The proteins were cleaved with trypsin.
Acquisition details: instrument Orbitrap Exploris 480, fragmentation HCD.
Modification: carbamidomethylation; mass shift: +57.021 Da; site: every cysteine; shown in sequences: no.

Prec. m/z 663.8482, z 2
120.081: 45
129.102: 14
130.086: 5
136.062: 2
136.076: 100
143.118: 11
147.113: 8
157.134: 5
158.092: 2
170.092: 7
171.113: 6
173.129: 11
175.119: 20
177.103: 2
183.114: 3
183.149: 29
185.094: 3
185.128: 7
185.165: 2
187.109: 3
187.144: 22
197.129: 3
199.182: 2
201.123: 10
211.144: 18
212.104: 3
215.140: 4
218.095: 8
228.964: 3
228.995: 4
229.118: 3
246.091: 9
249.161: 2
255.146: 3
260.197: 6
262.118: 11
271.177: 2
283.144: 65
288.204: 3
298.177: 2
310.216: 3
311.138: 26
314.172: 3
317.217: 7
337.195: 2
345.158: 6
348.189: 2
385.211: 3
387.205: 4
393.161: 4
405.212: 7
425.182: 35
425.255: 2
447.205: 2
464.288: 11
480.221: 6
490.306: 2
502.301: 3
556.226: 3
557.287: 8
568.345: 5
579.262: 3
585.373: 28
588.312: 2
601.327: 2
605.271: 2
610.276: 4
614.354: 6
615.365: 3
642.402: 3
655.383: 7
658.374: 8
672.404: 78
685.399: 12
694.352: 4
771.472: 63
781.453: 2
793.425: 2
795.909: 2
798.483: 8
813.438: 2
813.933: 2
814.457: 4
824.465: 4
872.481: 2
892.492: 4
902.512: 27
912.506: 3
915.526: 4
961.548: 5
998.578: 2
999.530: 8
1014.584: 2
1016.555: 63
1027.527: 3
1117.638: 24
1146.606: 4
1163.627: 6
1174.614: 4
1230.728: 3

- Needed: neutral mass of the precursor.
  1325.682 Da, which is the difference m/z − 1.00728 multiplied by 2.

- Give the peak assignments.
  F immonium = 120.081, Y immonium = 136.076, y1-NH3 = 158.092, int(SL-CO) = 173.129, y1 = 175.119, int(SL-H2O) = 183.114, int(SP) = 185.094, int(VS) = 187.109, int(SL) = 201.123, int(NM-CO) = 218.095, int(NM) = 246.091, int(FN) = 262.118, y2-NH3 = 271.177, a2 = 283.144, y2 = 288.204, int(PSL) = 298.177, b2 = 311.138, int(NMV) = 345.158, int(SPSL) = 385.211, int(FNM) = 393.161, b3 = 425.182, b4 = 556.226, y5-NH3 = 568.345, y5 = 585.373, y6-NH3 = 655.383, y6 = 672.404, y7 = 771.472, y8 = 902.512, y9-NH3 = 999.530, y9 = 1016.555, y10-NH3 = 1146.606, y10 = 1163.627

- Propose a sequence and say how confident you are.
  YFNMVSPSLIR
Conf.: 0.99

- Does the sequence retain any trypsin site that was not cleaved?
  No missed sites.

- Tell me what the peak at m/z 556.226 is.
  m/z 556.226, ion b4, the first 4 residues (YFNM), charge 1+.

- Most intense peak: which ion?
  m/z 136.076 is labelled Y immonium, which refers to the immonium ion of tyrosine.